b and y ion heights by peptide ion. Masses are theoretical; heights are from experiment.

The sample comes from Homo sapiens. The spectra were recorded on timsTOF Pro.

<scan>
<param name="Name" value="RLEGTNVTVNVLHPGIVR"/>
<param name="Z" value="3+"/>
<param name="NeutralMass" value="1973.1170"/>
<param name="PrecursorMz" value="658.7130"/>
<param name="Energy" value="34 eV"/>
<peaks>
<p x="339.7059" i="28" assignment="y6++"/>
<p x="385.7114" i="30" assignment="b7++"/>
<p x="396.2480" i="27" assignment="y7++"/>
<p x="399.2350" i="22" assignment="b3"/>
<p x="436.2352" i="25" assignment="b8++"/>
<p x="444.2929" i="18" assignment="y4"/>
<p x="445.7822" i="9" assignment="y8++"/>
<p x="456.2565" i="16" assignment="b4"/>
<p x="485.7694" i="23" assignment="b9++"/>
<p x="502.8036" i="7" assignment="y9++"/>
<p x="541.3456" i="100" assignment="y5"/>
<p x="542.7909" i="29" assignment="b10++"/>
<p x="552.3378" i="48" assignment="y10++"/>
<p x="557.3042" i="13" assignment="b5"/>
<p x="592.3251" i="42" assignment="b11++"/>
<p x="602.8617" i="21" assignment="y11++"/>
<p x="652.3959" i="12" assignment="y12++"/>
<p x="671.3471" i="66" assignment="b6"/>
<p x="678.4045" i="83" assignment="y6"/>
<p x="717.3966" i="44" assignment="b13++"/>
<p x="770.4155" i="36" assignment="b7"/>
<p x="788.4519" i="17" assignment="y15++"/>
<p x="791.4886" i="67" assignment="y7"/>
<p x="850.9758" i="22" assignment="b16++"/>
<p x="871.4632" i="25" assignment="b8"/>
<p x="890.5571" i="57" assignment="y8"/>
<p x="970.5316" i="32" assignment="b9"/>
<p x="1004.6000" i="42" assignment="y9"/>
<p x="1084.5746" i="22" assignment="b10"/>
<p x="1103.6683" i="13" assignment="y10"/>
<p x="1183.6429" i="26" assignment="b11"/>
<p x="1204.7161" i="12" assignment="y11"/>
<p x="1296.7271" i="24" assignment="b12"/>
<p x="1433.7859" i="20" assignment="b13"/>
<p x="1518.8751" i="13" assignment="y14"/>
</peaks>
</scan>

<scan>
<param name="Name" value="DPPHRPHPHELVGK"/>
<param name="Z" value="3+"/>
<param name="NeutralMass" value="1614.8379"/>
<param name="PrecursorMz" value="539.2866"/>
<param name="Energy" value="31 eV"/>
<peaks>
<p x="303.2027" i="98" assignment="y3"/>
<p x="310.1397" i="38" assignment="b3"/>
<p x="390.2242" i="100" assignment="y7++"/>
<p x="545.3293" i="30" assignment="y5"/>
<p x="600.7865" i="86" assignment="b10++"/>
<p x="603.2997" i="85" assignment="b5"/>
<p x="653.8600" i="41" assignment="y11++"/>
<p x="682.3882" i="53" assignment="y6"/>
<p x="702.3864" i="44" assignment="y12++"/>
<p x="779.4410" i="49" assignment="y7"/>
<p x="837.4114" i="29" assignment="b7"/>
</peaks>
</scan>

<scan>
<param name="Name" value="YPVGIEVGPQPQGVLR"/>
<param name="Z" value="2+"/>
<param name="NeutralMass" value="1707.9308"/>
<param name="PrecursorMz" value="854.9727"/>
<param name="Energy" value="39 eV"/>
<peaks>
<p x="261.1234" i="48" assignment="b2"/>
<p x="360.1918" i="23" assignment="b3"/>
<p x="417.2133" i="51" assignment="b4"/>
<p x="444.2929" i="75" assignment="y4"/>
<p x="530.2973" i="97" assignment="b5"/>
<p x="659.3399" i="100" assignment="b6"/>
<p x="669.4042" i="33" assignment="y6"/>
<p x="758.4083" i="40" assignment="b7"/>
<p x="797.4628" i="40" assignment="y7"/>
<p x="894.5156" i="47" assignment="y8"/>
<p x="951.5370" i="87" assignment="y9"/>
<p x="1040.5411" i="31" assignment="b10"/>
<p x="1050.6055" i="42" assignment="y10"/>
<p x="1179.6481" i="54" assignment="y11"/>
<p x="1292.7321" i="6" assignment="y12"/>
<p x="1349.7535" i="25" assignment="y13"/>
</peaks>
</scan>